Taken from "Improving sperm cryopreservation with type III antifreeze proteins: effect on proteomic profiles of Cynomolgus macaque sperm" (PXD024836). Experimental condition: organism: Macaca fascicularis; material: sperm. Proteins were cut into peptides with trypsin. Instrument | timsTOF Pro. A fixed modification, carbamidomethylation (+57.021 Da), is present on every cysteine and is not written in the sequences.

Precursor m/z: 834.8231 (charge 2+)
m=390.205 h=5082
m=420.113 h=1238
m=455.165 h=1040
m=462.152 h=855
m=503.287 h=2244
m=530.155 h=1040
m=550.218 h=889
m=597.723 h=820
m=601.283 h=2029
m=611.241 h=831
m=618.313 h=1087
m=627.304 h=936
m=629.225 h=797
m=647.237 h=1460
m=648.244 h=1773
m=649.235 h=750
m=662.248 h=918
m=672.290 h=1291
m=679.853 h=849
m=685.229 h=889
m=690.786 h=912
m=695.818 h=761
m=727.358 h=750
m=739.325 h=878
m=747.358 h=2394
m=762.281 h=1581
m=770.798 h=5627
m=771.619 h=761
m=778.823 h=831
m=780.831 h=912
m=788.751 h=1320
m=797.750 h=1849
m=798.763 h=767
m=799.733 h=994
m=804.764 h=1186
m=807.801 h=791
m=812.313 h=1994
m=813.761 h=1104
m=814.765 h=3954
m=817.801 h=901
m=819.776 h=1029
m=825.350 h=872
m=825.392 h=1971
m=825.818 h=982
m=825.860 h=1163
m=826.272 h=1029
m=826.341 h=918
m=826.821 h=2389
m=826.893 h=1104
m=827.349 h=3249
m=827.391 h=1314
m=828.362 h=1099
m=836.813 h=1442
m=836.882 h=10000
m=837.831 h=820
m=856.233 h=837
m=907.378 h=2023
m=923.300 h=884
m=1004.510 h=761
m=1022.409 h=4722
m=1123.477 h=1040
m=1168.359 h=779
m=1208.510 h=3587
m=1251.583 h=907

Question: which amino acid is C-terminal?
The residue is arginine (R).

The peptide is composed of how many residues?
The peptide is 15 residues long.

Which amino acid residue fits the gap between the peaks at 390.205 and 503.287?
gap=113.082; residue=leucine or isoleucine (L/I); residue mass=113.084

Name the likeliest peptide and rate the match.
GACN[+0.9840]GSVDCEDITNR (prob. 95%)

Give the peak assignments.
390.205 -> y3 | 420.113 -> internal CN[+0.9840]GS | 503.287 -> y4 | 530.155 -> b6-H2O | 601.283 -> y5-NH3 | 618.313 -> y5 | 629.225 -> b7-H2O | 647.237 -> b7 | 690.786 -> y12++ | 747.358 -> y6 | 762.281 -> y13-NH3++ | 770.798 -> y13++ | 825.818 -> parent-H2O++ | 907.378 -> y7 | 1022.409 -> y8 | 1208.510 -> y10